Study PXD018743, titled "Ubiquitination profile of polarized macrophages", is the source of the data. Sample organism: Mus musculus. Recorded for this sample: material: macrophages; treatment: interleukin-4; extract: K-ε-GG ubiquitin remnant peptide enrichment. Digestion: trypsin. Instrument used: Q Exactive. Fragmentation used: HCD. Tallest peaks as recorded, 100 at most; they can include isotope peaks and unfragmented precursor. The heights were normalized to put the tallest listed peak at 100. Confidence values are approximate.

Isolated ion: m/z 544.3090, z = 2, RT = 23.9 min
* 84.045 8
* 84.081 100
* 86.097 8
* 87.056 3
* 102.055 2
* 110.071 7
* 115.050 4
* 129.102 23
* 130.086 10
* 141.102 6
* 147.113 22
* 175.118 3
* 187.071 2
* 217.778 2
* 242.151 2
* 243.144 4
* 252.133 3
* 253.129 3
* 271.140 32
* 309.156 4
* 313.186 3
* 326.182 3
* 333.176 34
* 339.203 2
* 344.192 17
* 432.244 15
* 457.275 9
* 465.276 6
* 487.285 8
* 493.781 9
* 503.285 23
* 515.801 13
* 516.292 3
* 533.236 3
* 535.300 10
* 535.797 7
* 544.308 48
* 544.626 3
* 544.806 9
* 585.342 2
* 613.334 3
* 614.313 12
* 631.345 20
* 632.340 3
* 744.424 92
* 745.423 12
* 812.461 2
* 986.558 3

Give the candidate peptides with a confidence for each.
TK[+114.0429]LQAVGEK
How sure: very strong, 99%

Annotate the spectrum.
84.045 [imm. E-H2O]; 84.081 [imm. K-NH3]; 86.097 [imm. L/I]; 102.055 [imm. E]; 129.102 [y1-H2O]; 130.086 [y1-NH3]; 147.113 [y1]; 187.071 [internal GE]; 242.151 [internal LQ]; 313.186 [internal LQA]; 326.182 [b2-H2O]; 333.176 [y3]; 344.192 [b2]; 432.244 [y4]; 457.275 [b3]; 493.781 [y8++]; 503.285 [y5]; 535.300 [precursor-H2O++]; 535.797 [precursor-H2O++ M+1]; 544.308 [precursor++]; 544.806 [precursor++ M+1]; 585.342 [b4]; 613.334 [y6-H2O]; 614.313 [y6-NH3]; 631.345 [y6]; 744.424 [y7]; 745.423 [y7 M+1]; 812.461 [b7]; 986.558 [y8]

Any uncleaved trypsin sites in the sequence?
No missed sites.

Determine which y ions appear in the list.
y1, y3, y4, y5, y6, y7 and y8.

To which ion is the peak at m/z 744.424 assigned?
Assignment for m/z 744.424: y7, i.e. the last 7 residues (LQAVGEK), charge 1+.

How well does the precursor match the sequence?
We calculate m/z 544.3089, so the error is +0.1 ppm.